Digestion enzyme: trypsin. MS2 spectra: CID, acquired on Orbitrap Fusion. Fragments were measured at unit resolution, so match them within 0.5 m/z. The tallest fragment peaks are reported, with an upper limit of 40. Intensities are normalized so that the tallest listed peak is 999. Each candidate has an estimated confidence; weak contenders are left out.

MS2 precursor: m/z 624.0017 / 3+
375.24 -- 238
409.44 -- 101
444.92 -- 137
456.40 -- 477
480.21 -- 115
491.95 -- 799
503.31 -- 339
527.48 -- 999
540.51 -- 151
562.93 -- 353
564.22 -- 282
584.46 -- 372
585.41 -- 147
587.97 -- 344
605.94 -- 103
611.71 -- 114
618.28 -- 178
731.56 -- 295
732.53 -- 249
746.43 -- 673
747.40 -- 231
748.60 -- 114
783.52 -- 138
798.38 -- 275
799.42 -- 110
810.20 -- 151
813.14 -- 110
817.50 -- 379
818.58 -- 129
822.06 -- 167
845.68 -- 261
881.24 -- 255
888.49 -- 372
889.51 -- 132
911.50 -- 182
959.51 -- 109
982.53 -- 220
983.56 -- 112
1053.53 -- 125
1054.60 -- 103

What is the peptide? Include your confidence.
VQALEEQLAAAQDQSLR, 99%

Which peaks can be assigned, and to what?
[(527.48, "b10++"), (491.95, "b9++"), (746.43, "y6"), (456.40, "b8++"), (817.50, "y7"), (888.49, "y8"), (562.93, "b11++"), (503.31, "y4"), (798.38, "b7"), (375.24, "y3"), (747.40, "y6 13C"), (982.53, "b9"), (911.50, "b8"), (822.06, "y15++"), (444.92, "y8++"), (889.51, "y8 13C"), (818.58, "y7 13C"), (1053.53, "b10"), (480.21, "y9++"), (983.56, "b9 13C"), (959.51, "y9"), (1054.60, "b10 13C"), (409.44, "y7++")]

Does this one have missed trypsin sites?
Missed cleavages: none.

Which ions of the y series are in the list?
y3, y4, y6, y7, y8, y9 and y15.

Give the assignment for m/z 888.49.
m/z 888.49: y8, the last 8 residues (AAQDQSLR), charge 1+.